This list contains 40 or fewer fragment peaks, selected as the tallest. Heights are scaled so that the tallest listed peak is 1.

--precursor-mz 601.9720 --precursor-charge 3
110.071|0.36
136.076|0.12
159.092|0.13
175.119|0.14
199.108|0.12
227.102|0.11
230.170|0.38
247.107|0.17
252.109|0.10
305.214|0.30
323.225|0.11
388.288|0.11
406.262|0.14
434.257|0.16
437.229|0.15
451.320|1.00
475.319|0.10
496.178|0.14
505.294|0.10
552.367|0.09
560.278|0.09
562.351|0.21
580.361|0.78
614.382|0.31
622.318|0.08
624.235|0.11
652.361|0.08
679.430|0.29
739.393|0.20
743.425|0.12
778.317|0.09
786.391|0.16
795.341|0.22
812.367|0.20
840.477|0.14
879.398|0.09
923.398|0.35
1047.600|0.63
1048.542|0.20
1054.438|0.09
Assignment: WLHNEDQMAVEK(tmtpro) [99%]
Modifications: a TMTpro tag on K12
Intensity explained: 50%
Bond coverage: 7 of 11
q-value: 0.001
Protein's organism: Mus musculus
Neutral mass: 1802.894 Da
Residues the ladder does not order: W1-H3, N4-D6
Fragment matches: 451.320 y1; 580.361 y2; 679.430 y3; 437.229 b3; 795.341 b6; 923.398 b7; 1054.438 b8; 562.351 y2-H2O; 778.317 b6-NH3; 252.109 int(HN); 496.178 int(HNED); 110.071 immonium H; 159.092 immonium W; 305.214 intact tag

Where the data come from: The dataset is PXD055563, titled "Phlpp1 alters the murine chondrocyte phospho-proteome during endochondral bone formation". Derived from Mus musculus. Conditions of this sample: material: chondrocytes; extract: total protein (unenriched); fraction: 07. The digestion used trypsin. Spectra were acquired on Orbitrap Fusion Lumos.